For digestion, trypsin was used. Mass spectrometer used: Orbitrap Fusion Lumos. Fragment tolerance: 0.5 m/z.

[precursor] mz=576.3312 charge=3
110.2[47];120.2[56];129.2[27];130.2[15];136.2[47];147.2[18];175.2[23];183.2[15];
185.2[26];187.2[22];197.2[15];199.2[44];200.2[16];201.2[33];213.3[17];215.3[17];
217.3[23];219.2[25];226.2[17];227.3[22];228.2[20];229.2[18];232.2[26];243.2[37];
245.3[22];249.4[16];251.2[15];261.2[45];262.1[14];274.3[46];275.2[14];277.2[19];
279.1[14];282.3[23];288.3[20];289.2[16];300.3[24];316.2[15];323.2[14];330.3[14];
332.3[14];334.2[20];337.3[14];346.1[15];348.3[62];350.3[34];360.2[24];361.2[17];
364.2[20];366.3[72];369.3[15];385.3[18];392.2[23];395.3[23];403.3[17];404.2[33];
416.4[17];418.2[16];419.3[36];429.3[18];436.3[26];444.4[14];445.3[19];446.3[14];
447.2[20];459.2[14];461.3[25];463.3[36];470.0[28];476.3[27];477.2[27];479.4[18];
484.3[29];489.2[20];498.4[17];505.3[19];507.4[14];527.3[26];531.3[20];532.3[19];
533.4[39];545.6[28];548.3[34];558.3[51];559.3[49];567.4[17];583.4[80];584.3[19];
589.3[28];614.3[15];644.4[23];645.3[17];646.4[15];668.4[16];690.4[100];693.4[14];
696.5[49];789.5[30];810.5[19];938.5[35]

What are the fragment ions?
y1 175.2, y2 274.3, y4 476.3, y5 589.3, y6 690.4, y7 789.5, y7^2+ 395.3, b3 385.3, b4 484.3, b5 583.4, b6 696.5, b7 810.5, b8 938.5, b8^2+ 470.0, a1 129.2, y8^2+ or y4-17 459.2, b5 13C 584.3

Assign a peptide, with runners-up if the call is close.
RIDVVINQVTISDVR
How sure: 0.99

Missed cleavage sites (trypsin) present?
Yes, 1; the enzyme did not cut after R1.

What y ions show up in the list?
y1, y2, y4, y5, y6 and y7.

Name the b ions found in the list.
b3, b4, b5, b6, b7 and b8.